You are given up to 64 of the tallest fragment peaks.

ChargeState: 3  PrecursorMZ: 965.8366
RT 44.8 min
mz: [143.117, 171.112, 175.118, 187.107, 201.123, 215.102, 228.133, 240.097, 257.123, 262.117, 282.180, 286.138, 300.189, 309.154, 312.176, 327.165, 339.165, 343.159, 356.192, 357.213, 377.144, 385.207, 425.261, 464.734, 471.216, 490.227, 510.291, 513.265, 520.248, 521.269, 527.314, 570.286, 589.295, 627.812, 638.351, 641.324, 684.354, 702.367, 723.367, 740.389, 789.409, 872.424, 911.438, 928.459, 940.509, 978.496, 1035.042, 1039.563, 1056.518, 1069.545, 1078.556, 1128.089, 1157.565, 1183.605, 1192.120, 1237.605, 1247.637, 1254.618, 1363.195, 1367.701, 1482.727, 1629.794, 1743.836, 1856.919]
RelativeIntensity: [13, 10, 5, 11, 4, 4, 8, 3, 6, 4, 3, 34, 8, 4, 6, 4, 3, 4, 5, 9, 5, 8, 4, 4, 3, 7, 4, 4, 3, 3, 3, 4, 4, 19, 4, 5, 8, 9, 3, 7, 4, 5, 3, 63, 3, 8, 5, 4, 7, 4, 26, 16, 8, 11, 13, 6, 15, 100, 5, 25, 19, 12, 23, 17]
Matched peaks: y1 +R 175.118, y2 +H 312.176, y3 +L 425.261, y5 +NY 702.367, y7 +PE 928.459, y7 2+ 464.734, y8 +Q 1056.518, y9 +T 1157.565, y10 +P 1254.618, y10 2+ 627.812, y11 +L 1367.701, y11 2+ 684.354, y12 +D 1482.727, y13 +F 1629.794, y14 +N 1743.836, y14 2+ 872.424, y15 +I 1856.919, y16 2+ +V 978.496, y17 2+ +L 1035.042, y18 2+ +S 1078.556, y19 2+ +V 1128.089, y20 2+ +Q 1192.120, y23 2+ +DVQ 1363.195, b2 +GI 171.112, b3 +D 286.138, b4 +V 385.207, b5 +Q 513.265, b6 +Q 641.324, b7 +V 740.389, b9 +SL 940.509, y7-NH3 911.438, y8-NH3 2+ 520.248, y9-H2O 2+ 570.286, y18-H2O 2+ 1069.545, y20-NH3 2+ 1183.605, y21-NH3 2+ 1247.637, b7-NH3 723.367, a2 143.117, a4 357.213, VS internal 187.107, SL internal 201.123, DV internal 215.102, VQ internal 228.133, QQ internal 257.123, NF internal 262.117, VSL-H2O internal 282.180, VSL internal 300.189, PTQ-H2O internal 309.154, PTQ internal 327.165, DVQ internal 343.159, VQQ internal 356.192, NFD internal 377.144, DVQQ internal 471.216, INFD internal 490.227
Proposed sequence: GIDVQQVSLVINFDLPTQPENYLHR [99%]
Modifications: none | Molecular formula: C130H203N35O40 | Precursor error: -1.6 ppm | Cleavages seen: 21 of 24 | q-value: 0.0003

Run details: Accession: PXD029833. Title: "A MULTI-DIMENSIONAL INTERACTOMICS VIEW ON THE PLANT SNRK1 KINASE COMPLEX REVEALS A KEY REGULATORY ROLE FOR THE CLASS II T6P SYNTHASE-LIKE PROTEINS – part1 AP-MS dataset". The sample under study is from Arabidopsis thaliana. For digestion, trypsin was used.